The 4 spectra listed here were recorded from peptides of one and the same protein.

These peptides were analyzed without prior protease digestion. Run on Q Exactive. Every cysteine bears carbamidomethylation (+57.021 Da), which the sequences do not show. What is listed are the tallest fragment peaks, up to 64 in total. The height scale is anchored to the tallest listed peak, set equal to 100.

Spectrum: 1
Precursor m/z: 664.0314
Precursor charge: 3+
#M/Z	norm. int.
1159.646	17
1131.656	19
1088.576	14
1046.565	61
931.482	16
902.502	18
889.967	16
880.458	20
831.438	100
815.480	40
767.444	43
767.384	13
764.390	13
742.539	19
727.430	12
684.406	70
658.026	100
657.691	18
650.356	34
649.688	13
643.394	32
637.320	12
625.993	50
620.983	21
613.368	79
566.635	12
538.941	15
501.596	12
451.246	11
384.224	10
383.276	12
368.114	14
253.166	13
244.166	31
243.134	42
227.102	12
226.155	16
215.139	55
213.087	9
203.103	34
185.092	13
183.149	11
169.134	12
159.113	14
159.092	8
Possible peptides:
- IRLPYTASSGLM[Oxidation]APREVL (firm)
Matched peaks:
y(7): 831.438
parent-H2O^3: 658.026
y(5): 613.368
y(6): 684.406
b(10): 1046.565
y(7)-CH4SO: 767.444
b(7): 815.480
b(5): 643.394
b(16)^2: 880.458
a(11): 1131.656
b(8): 902.502
b(11): 1159.646
y(10): 1088.576
b(2)-NH3: 253.166
b(3): 383.276

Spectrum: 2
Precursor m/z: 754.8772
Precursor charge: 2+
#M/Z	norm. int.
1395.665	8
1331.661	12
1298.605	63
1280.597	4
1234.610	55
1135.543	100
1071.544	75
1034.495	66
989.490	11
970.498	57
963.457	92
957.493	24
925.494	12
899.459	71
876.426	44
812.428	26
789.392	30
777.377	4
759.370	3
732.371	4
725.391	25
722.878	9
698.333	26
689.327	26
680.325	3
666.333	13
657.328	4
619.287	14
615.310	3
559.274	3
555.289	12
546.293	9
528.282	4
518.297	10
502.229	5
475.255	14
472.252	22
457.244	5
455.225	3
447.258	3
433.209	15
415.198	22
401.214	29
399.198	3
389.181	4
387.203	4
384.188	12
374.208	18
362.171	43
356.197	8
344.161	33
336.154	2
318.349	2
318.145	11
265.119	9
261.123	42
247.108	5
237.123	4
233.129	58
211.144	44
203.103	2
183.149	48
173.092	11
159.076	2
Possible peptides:
- LPYTASSGLM[Oxidation]APRE (firm)
Matched peaks:
y(11): 1135.543
y(9): 963.457
y(11)-CH4SO: 1071.544
y(9)-CH4SO: 899.459
y(10): 1034.495
y(12): 1298.605
int PY-CO: 233.129
y(10)-CH4SO: 970.498
y(12)-CH4SO: 1234.610
a(2): 183.149
b(2): 211.144
y(8): 876.426
int PYT: 362.171
int PY: 261.123
int PYT-H2O: 344.161
y(7): 789.392
y(3): 401.214
y(13)^2: 698.333
y(13)-H2O^2: 689.327
y(8)-CH4SO: 812.428
y(7)-CH4SO: 725.391
y(4): 472.252
b(3): 374.208
int PYTA: 433.209
y(5): 619.287
b(4): 475.255
y(13)-CH4SO^2: 666.333
y(13)-CH4SO: 1331.661
y(5)-CH4SO: 555.289
y(3)-NH3: 384.188
int YTA-H2O: 318.145
int TA: 173.092
a(5): 518.297
b(5): 546.293
parent-CH4SO^2: 722.878
int YT: 265.119
b(3)-H2O: 356.197
y(13): 1395.665
int YT-H2O: 247.108
b(4)-H2O: 457.244
y(6): 732.371
b(5)-H2O: 528.282
int YT-CO: 237.123
y(12)-H2O: 1280.597
b(8): 777.377
a(4): 447.258
b(8)-H2O: 759.370
y(4)-NH3: 455.225
y(11)-H2O^2: 559.274
b(6)-H2O: 615.310
int YTA: 336.154
int AS: 159.076

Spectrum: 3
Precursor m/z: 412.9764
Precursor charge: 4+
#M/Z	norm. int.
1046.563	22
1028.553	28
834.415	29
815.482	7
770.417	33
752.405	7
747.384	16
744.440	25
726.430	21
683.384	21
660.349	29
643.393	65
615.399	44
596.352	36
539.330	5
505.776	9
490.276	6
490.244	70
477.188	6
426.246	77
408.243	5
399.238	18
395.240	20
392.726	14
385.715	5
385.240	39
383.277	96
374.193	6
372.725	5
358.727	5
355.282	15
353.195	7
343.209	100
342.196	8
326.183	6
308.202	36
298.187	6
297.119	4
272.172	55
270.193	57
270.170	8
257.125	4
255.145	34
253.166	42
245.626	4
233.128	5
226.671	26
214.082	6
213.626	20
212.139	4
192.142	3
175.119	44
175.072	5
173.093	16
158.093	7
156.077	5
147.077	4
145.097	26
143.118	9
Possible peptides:
- IRLPYTASSGLM[Oxidation]APR (firm)
Matched peaks:
y(3): 343.209
b(3): 383.277
y(4)-CH4SO: 426.246
y(4): 490.244
b(5): 643.393
b(2): 270.193
y(2): 272.172
y(1): 175.119
a(5): 615.399
b(2)-NH3: 253.166
y(6)-CH4SO: 596.352
y(2)-NH3: 255.145
y(8)-CH4SO: 770.417
y(8): 834.415
y(6): 660.349
b(10)-H2O: 1028.553
int TA-CO: 145.097
b(6): 744.440
b(10): 1046.563
b(6)-H2O: 726.430
y(7)-CH4SO: 683.384
y(4)-CH4SO^2: 213.626
b(7)-H2O^2: 399.238
y(7): 747.384
int TA: 173.093
a(3): 355.282
y(7)-CH4SO^2: 342.196
b(7): 815.482
y(1)-NH3: 158.093
y(7)^2: 374.193
y(3)-NH3: 326.183
b(7)^2: 408.243
b(6)^2: 372.725
y(5)-CH4SO: 539.330
int SS: 175.072
y(4)^2: 245.626
int SS-CO: 147.077
b(3)^2: 192.142

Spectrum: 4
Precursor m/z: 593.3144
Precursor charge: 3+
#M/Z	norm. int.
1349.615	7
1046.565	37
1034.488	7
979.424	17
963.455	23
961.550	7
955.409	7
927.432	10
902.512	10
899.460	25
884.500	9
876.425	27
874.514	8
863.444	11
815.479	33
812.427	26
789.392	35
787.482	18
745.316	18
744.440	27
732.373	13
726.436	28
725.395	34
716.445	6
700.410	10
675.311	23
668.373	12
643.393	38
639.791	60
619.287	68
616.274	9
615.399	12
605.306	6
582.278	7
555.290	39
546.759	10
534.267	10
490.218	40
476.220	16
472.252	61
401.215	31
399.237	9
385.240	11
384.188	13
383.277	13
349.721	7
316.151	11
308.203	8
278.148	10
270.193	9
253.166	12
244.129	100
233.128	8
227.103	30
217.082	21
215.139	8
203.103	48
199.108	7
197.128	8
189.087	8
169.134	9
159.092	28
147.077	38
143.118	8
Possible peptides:
- IRLPYTASSGLM[Oxidation]APRE (firm)
Matched peaks:
y(5): 619.287
y(4): 472.252
y(5)-CH4SO: 555.290
b(5): 643.393
b(10): 1046.565
y(7): 789.392
y(7)-CH4SO: 725.395
b(7): 815.479
y(3): 401.215
b(6)-H2O: 726.436
b(6): 744.440
y(8): 876.425
y(8)-CH4SO: 812.427
y(9)-CH4SO: 899.460
y(9): 963.455
a(7): 787.482
b(3): 383.277
y(3)-NH3: 384.188
y(6): 732.373
y(6)-CH4SO: 668.373
a(5): 615.399
b(2)-NH3: 253.166
b(8): 902.512
b(8)-H2O: 884.500
b(2): 270.193
b(7)-H2O^2: 399.237
a(8): 874.514
y(10): 1034.488
a(6): 716.445

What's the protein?
V-type proton ATPase subunit S1 (Atp6ap1, Q9R1Q9, Mus musculus).

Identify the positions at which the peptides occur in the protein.
IRLPYTASSGLMAPR (173-187), IRLPYTASSGLMAPRE (173-188), IRLPYTASSGLMAPREVL (173-190), LPYTASSGLMAPRE (175-188).

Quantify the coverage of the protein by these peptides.
In residues: 18 of 463, or 4%.